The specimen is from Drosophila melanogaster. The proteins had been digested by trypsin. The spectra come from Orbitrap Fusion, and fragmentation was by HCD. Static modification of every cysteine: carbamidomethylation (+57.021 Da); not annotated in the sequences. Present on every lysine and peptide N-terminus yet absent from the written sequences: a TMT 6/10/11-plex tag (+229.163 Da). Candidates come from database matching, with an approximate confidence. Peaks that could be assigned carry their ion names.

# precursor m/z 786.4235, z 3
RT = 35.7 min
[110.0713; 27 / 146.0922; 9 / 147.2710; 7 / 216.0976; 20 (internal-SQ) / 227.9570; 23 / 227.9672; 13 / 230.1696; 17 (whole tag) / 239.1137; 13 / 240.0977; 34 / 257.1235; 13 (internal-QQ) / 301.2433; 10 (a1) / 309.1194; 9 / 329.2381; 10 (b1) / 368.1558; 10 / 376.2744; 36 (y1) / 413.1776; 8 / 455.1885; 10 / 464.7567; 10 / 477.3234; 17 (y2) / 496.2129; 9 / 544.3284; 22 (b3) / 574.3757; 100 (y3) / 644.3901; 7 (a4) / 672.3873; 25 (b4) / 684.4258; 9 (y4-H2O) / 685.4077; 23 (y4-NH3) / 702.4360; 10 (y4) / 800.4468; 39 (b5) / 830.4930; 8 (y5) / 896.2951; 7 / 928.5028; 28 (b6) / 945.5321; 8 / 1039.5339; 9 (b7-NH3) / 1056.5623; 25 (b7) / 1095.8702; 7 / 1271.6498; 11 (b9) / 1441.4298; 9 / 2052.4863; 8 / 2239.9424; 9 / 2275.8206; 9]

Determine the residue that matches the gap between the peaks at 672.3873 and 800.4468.
That is a gap of 128.0595, so it matches glutamine (Q) (residue mass 128.0586).

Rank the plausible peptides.
1) VSQQQQQSQQQQQPTK, 99%

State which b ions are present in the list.
b1, b3, b4, b5, b6, b7 and b9.